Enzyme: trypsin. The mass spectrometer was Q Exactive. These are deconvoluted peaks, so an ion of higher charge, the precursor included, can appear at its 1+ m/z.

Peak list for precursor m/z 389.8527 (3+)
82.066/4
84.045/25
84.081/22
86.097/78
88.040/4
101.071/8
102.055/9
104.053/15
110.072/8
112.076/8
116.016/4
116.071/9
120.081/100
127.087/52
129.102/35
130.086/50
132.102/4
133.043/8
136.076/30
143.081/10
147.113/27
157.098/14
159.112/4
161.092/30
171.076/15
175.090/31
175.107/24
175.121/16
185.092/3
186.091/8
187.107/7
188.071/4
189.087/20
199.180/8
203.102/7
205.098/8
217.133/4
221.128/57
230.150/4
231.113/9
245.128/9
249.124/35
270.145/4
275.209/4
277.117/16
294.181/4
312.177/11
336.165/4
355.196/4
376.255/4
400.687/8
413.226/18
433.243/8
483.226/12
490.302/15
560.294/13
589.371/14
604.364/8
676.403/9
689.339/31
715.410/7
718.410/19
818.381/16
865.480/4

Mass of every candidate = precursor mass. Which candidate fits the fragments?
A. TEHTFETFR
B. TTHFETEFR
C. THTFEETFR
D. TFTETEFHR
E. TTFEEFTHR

Answer: E (TTFEEFTHR). How many b and y ions match? 1 for A, 3 for B, 1 for C, 5 for D and 8 for E.

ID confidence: very strong
Fragment ions: 120.081 = imm(F); 689.339 = y5; 84.045 = imm(E-H2O); 175.107 = a2; 413.226 = y3; 818.381 = y6; 175.121 = y1; 560.294 = y4; 483.226 = y7++; 312.177 = y2; 102.055 = imm(E); 400.687 = y6-H2O++; 110.072 = imm(H); 203.102 = b2; 336.165 = y5-H2O++; 185.092 = b2-H2O